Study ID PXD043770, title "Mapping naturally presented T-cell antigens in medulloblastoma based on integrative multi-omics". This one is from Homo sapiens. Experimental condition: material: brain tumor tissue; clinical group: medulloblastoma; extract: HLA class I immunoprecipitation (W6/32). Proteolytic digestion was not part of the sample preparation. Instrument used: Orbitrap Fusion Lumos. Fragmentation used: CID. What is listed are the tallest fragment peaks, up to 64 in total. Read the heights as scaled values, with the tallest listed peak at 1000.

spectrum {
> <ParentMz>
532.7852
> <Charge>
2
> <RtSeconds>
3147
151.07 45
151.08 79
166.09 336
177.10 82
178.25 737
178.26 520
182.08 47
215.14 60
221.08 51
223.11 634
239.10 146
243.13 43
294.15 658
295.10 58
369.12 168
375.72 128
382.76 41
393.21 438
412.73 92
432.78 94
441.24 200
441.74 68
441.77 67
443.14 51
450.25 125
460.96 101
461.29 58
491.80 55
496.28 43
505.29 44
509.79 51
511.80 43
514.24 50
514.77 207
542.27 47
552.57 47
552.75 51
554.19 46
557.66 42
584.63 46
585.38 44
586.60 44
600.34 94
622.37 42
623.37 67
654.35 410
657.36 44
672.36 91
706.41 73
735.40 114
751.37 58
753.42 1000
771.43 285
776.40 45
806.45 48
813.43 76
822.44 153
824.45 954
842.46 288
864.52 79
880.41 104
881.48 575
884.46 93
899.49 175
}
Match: EIKDSVVAGF (0.99)
Mods: none | Formula: C48H77N11O16 | Explained intensity: 61% | Backbone bonds with an ion: 5 of 9 | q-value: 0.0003 | Precursor neutral mass: 1063.556 Da | Order taken from the database: E1-I2, K3-V6
Fragment annotation:
y1: 166.09
a2: 215.14
y2: 223.11
b2: 243.13
y3: 294.15
y4: 393.21
b8-H2O++: 412.73
b9-H2O++: 441.24
b9-NH3++: 441.74
b9++: 450.25
b6-H2O: 654.35
b6: 672.36
b7-H2O: 753.42
b7: 771.43
y8: 822.44
b8-H2O: 824.45
b8: 842.46
b9-H2O: 881.48
b9: 899.49